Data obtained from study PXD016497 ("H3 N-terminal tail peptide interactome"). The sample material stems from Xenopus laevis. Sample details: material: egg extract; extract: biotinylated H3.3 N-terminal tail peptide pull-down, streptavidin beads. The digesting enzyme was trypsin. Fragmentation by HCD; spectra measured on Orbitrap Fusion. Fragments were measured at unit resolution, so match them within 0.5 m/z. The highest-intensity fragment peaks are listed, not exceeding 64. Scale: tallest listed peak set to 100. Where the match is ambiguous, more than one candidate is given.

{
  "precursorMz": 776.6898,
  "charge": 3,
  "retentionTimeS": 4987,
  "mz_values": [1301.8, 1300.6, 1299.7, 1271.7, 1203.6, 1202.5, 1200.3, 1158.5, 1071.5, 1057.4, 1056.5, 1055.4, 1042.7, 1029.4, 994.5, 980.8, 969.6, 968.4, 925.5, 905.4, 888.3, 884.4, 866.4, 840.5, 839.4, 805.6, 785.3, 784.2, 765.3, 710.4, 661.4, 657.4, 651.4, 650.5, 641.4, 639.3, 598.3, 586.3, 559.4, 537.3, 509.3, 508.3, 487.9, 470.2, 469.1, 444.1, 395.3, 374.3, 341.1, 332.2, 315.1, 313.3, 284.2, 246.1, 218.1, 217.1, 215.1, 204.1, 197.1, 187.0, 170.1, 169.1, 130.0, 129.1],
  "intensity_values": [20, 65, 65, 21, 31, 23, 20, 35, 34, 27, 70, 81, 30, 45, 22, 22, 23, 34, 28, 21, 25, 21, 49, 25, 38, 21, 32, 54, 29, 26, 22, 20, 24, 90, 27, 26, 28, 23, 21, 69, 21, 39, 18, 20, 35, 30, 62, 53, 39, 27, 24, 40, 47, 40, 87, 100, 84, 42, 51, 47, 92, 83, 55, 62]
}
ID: NMPSGVQEGEPFSEEAMLFTK
Confidence: secure
Molecular formula: C101H154N24O35S2
Precursor mass error: +1.1 ppm
Intensity explained: 32%
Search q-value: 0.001
Precursor neutral mass: 2327.048 Da
Order not shown by the fragments: N1-M2, P3-V6, Q7-E10, F19-K21
Interpreted peaks:
- y1-H2O, 129.1
- b2, 246.1
- a3, 315.1
- y3, 395.3
- y4, 508.3
- b6, 586.3
- y5, 639.3
- y11-H2O 2+, 641.4
- y11 2+, 650.5
- y6, 710.4
- y7, 839.4
- y7 iso1, 840.5
- y8, 968.4
- y8 iso1, 969.6
- b10, 1029.4
- y9, 1055.4
- y10, 1202.5
- y11, 1299.7
- y11 iso1, 1300.6